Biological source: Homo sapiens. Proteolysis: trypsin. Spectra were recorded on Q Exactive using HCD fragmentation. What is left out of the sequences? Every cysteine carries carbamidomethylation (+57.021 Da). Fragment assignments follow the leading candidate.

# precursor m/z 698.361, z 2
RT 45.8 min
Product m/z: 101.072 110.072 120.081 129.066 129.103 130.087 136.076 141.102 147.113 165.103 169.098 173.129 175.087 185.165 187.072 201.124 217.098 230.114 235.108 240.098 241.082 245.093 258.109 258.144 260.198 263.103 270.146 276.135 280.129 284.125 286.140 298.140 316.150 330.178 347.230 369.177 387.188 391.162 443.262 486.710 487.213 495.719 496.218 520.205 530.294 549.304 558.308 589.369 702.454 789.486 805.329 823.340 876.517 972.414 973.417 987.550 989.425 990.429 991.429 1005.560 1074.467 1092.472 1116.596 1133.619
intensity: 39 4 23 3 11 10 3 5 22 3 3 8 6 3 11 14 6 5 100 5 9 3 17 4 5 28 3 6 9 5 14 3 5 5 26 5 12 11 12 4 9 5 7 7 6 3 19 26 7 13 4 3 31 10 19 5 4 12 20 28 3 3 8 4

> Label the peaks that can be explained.
y1+ +K 147.113
y2+ +L 260.198
y3+ +S 347.230
y4+ +K[GG] 589.369
y5+ +I 702.454
y6+ +S 789.486
y7+ +S 876.517
y8+ +E 1005.560
y9+ +Q 1133.619
b2+ +DF 263.103
b3+ +Q 391.162
b4+ +E 520.205
y1-H2O+ 129.103
y1-NH3+ 130.087
y8-H2O+ 987.550
y9-NH3+ 1116.596
y9-H2O++ 558.308
b2-H2O+ 245.093
a2+ 235.108
internal-SI-CO 173.129
internal-SI 201.124
internal-QE-CO 230.114
internal-QE-H2O 240.098
internal-QE 258.109
internal-FQ 276.135
internal-K[GG]S 330.178
internal-SIK[GG] 443.262
internal-SSIK[GG] 530.294
imm Q 101.072
imm F 120.081

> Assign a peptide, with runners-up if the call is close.
DFQESSIK[GG]SLK
Confidence: 99%

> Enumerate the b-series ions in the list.
b2, b3 and b4.